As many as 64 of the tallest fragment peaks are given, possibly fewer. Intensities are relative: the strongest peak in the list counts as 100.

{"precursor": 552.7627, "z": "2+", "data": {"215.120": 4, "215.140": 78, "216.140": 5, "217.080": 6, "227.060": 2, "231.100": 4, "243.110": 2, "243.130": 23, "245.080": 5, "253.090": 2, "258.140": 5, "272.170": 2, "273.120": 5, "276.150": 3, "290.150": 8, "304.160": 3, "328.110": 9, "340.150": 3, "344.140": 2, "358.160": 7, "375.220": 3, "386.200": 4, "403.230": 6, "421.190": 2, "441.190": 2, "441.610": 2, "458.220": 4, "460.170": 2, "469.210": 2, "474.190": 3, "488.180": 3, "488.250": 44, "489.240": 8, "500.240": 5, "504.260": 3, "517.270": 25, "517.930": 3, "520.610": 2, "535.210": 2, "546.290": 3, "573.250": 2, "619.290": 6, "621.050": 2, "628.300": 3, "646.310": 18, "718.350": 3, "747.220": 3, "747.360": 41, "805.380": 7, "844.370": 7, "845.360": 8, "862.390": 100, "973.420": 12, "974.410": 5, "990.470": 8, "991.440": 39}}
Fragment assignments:
290.150,y2
403.230,y3
517.270,y4
646.310,y5
747.360,y6
862.390,y7
991.440,y8
243.130,b2
358.160,b3
273.120,y2-NH3
386.200,y3-NH3
500.240,y4-NH3
628.300,y5-H2O
844.370,y7-H2O
845.360,y7-NH3
973.420,y8-H2O
974.410,y8-NH3
340.150,b3-H2O
441.190,b4-H2O
215.140,a2
217.080,internal DT
458.220,internal TENL
460.170,internal DTEN
ID: LEDTENLDR
Confidence: 0.99
Modifications: none
Elemental formula: C44H73N13O20
Calculated mass: 1103.5095 Da
Specificity: one end was not made by the enzyme
Residues the ladder does not order: D8-R9

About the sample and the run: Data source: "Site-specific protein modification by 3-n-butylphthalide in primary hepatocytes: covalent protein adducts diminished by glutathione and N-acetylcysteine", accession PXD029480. The analysed material came from Rattus norvegicus. Peptides were produced with trypsin as the protease. Acquired on Q Exactive HF-X.